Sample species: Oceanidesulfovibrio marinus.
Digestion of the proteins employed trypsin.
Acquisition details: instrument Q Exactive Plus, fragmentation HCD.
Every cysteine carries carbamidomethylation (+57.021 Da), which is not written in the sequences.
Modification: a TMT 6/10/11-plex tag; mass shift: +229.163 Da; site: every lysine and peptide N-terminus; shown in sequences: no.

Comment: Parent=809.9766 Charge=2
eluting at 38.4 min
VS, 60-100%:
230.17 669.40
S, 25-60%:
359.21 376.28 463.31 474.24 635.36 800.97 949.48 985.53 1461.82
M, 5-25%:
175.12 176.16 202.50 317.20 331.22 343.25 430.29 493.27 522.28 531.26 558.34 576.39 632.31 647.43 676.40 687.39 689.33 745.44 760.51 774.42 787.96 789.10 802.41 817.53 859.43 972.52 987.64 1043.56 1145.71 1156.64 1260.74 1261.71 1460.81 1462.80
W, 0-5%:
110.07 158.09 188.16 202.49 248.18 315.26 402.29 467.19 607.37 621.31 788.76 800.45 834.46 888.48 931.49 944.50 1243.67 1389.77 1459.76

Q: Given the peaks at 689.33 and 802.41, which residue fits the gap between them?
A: With a residue mass of 113.08, leucine or isoleucine (L/I) matches the gap of 113.08.

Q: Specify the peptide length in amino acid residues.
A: It has 12 residues.

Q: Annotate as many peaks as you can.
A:
- whole tag, 230.17
- a1, 331.22
- b1, 359.21
- y1, 376.28
- y2, 463.31
- b2, 474.24
- b3, 531.26
- y3, 576.39
- b4, 632.31
- y4, 647.43
- b5, 689.33
- y5, 760.51
- a6, 774.42
- prec-H2O^2+, 800.97
- b6, 802.41
- y6, 817.53
- b7, 859.43
- b8, 972.52
- y8, 987.64
- b9, 1043.56
- y10, 1145.71
- b10, 1156.64
- b11, 1243.67
- y11, 1260.74

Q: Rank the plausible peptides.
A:
1) EDGTGLGLAISK (secure)
Apparently also in the isolation window: SIQEFDPVGVAAR (2+), giving y1 175.12, b2 430.29, b3 558.34, y7 669.40, b4 687.39, b5 834.46, b6 949.48